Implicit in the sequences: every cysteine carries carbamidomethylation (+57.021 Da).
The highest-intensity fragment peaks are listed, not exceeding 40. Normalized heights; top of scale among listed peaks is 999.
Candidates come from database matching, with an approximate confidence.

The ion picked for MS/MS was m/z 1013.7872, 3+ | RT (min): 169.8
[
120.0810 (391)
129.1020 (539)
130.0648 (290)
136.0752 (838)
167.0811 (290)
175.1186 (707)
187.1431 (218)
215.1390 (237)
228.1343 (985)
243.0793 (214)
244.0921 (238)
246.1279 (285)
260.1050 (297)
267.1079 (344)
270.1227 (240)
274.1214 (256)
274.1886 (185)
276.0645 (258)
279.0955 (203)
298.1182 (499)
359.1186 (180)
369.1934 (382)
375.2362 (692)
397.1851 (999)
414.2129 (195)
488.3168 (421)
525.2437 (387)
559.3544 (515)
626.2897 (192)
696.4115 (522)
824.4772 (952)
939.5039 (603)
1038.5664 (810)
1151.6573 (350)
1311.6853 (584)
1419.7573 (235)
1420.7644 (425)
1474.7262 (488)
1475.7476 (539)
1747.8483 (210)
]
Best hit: [Gln->pyro-Glu]-QWVQMQDDYDCIYCIVDQHAITVR, 99%
Molecular formula: C132H195N35O42S3
Error: +1.2 ppm
Share of listed intensity explained: 80%
Bonds covered: 16 of 23
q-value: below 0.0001
From protein: Tryptophan--tRNA ligase (trpS, B4F0B6)
Residues: 35-58
Neutral mass: 3038.340 Da
Order taken from the database: Q1-W2, M5-D10, C11-I12
Peak annotations: imm. Y at 136.08; y1 at 175.12; int(IT-CO) at 187.14; int(IT) at 215.14; int(VQ) at 228.13; int(QD) at 244.09; int(CI-CO) at 246.13; int(QM) at 260.11; a2 at 270.12; int(CI) at 274.12; y2 at 274.19; int(DC) at 276.06; int(DY) at 279.10; b2 at 298.12; int(QDD) at 359.12; a3 at 369.19; y3 at 375.24; b3 at 397.19; int(WVQ) at 414.21; y4 at 488.32; b4 at 525.24; y5 at 559.35; y6 at 696.41; y7 at 824.48; y8 at 939.50; y9 at 1038.57; y10 at 1151.66; y11 at 1311.69; y12 at 1474.73; y14 at 1747.85

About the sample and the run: The study's record names Candida albicans and Proteus mirabilis HI4320. Conditions of this sample: strain: HI4320; medium: KBM cell culture medium; treatment: none (unconditioned medium); time: 5 h. Peptides were produced with trypsin as the protease. Analysis was carried out on Q Exactive HF.